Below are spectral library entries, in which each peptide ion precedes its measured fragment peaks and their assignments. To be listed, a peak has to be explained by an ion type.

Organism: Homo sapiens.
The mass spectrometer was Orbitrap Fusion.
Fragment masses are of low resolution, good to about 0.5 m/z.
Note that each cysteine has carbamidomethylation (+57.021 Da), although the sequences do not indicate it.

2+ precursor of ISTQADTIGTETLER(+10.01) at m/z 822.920
173.14 (int. 9) a2
183.16 (int. 8) b2-H2O
185.17 (int. 21) y1
201.14 (int. 14) b2
284.17 (int. 12) b3-H2O
484.28 (int. 9) b5-NH3
528.34 (int. 14) y4
663.38 (int. 9) y12-H2O++
758.39 (int. 14) y6
797.36 (int. 9) y7-H2O
815.39 (int. 100) y7
816.39 (int. 34) y7 13C
928.49 (int. 36) y8
1029.51 (int. 43) y9
1030.48 (int. 20) y9 13C
1126.56 (int. 8) y10-H2O
1144.54 (int. 60) y10
1145.51 (int. 32) y10 13C
1197.54 (int. 8) y11-H2O
1215.56 (int. 63) y11
1216.55 (int. 40) y11 13C
1326.59 (int. 9) y12-NH3
1343.62 (int. 11) y12
Assignment confidence: high

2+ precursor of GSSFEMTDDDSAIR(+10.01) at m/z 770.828
185.17 (int. 36) y1
214.11 (int. 27) b3-H2O
298.24 (int. 13) y2
361.19 (int. 10) b4-H2O
456.34 (int. 43) y4
571.38 (int. 28) y5
686.36 (int. 34) y6
801.39 (int. 42) y7
802.37 (int. 13) y7 13C
902.46 (int. 90) y8
903.44 (int. 32) y8 13C
1015.49 (int. 10) y9-H2O
1033.45 (int. 100) y9
1034.43 (int. 44) y9 13C
1144.48 (int. 21) y10-H2O or a11
1162.48 (int. 56) y10
1163.53 (int. 32) y10 13C
Assignment confidence: high

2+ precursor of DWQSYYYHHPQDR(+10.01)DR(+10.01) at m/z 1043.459
185.17 (int. 37) y1
300.25 (int. 8) y2
302.14 (int. 11) b2
430.15 (int. 7) b3
448.27 (int. 15) y3-H2O
466.25 (int. 8) y3
499.18 (int. 7) b4-H2O
622.33 (int. 9) y9++
788.38 (int. 23) y6-H2O
806.39 (int. 13) y6
828.65 (int. 7) y12++
925.42 (int. 16) y7-H2O
951.55 (int. 7) b14++
977.05 (int. 37) y14-H2O++
986.10 (int. 96) y14++
1034.59 (int. 100) parent-H2O++
1062.44 (int. 10) y8-H2O
1143.40 (int. 9) b8
1144.38 (int. 7) b8 13C
1252.51 (int. 9) a9
1262.60 (int. 7) b9-H2O
1280.45 (int. 10) b9
1281.44 (int. 8) b9 13C
1620.62 (int. 9) b12
1901.64 (int. 10) b14
1902.59 (int. 10) b14 13C
Assignment confidence: high

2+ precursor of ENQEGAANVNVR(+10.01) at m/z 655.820
185.14 (int. 32) y1
226.12 (int. 35) b2-H2O
244.05 (int. 13) b2
354.13 (int. 22) b3-H2O
398.29 (int. 19) y3
497.31 (int. 12) y4
611.32 (int. 29) y5
612.30 (int. 13) y5 13C
682.34 (int. 52) y6
683.37 (int. 21) y6 13C
753.41 (int. 21) y7
796.35 (int. 21) b8-H2O
810.41 (int. 100) y8
811.42 (int. 41) y8 13C
939.46 (int. 51) y9
940.41 (int. 27) y9 13C
Assignment confidence: high